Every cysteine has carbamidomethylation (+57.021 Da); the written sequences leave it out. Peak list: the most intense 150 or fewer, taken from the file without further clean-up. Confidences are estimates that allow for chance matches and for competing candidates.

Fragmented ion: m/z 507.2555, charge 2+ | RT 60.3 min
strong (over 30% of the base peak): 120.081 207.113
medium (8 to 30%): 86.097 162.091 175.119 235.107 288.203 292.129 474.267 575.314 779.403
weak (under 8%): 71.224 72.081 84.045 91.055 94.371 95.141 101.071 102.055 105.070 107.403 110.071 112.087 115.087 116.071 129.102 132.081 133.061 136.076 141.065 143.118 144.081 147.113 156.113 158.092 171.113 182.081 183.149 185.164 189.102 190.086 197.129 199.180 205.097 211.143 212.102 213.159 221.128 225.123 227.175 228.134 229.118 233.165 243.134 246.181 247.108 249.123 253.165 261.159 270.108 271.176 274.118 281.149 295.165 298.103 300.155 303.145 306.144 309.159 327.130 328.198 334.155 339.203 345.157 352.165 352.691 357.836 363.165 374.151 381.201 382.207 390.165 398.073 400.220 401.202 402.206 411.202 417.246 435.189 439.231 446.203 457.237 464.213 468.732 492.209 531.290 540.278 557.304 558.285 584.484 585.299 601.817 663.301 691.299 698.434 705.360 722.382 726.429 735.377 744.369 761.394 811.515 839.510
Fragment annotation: 175.119 y1 +R, 288.203 y2 +L, 417.246 y3 +E, 474.267 y4 +G, 575.314 y5 +T, 722.382 y6 +F, 779.403 y7 +G, 235.107 b2 +SF, 292.129 b3 +G, 158.092 y1-NH3, 271.176 y2-NH3, 400.220 y3-NH3, 457.237 y4-NH3, 557.304 y5-H2O, 558.285 y5-NH3, 705.360 y6-NH3, 352.691 y6-H2O++, 761.394 y7-H2O, 381.201 y7-H2O++, 274.118 b3-H2O, 207.113 a2, 205.097 int FG, 221.128 int FT-CO, 225.123 int EL-H2O, 243.134 int EL, 249.123 int FT, 300.155 int GEL, 306.144 int GFT, 352.165 int FGF, 363.165 int GFTG, 401.202 int TGEL, 435.189 int FTGE, 84.045 imm(E-H2O), 86.097 imm(L/I), 102.055 imm(E), 112.087 imm(R-NH3), 120.081 imm(F)
Top hit: SFGFTGELR (0.99)
Molecular formula: C46H68N12O14 | Precursor mass error: -1.3 ppm | Intensity explained: 79% | Protein's organism: Saccharomyces cerevisiae | Observed mass: 1012.496 Da | Peptide ends: one end was not made by the enzyme

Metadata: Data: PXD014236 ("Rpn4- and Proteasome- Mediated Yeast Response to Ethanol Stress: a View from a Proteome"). Sample origin: Saccharomyces cerevisiae. Recorded for this sample: medium: YPD. Protein cleavage by trypsin. Spectra were acquired on Q Exactive HF.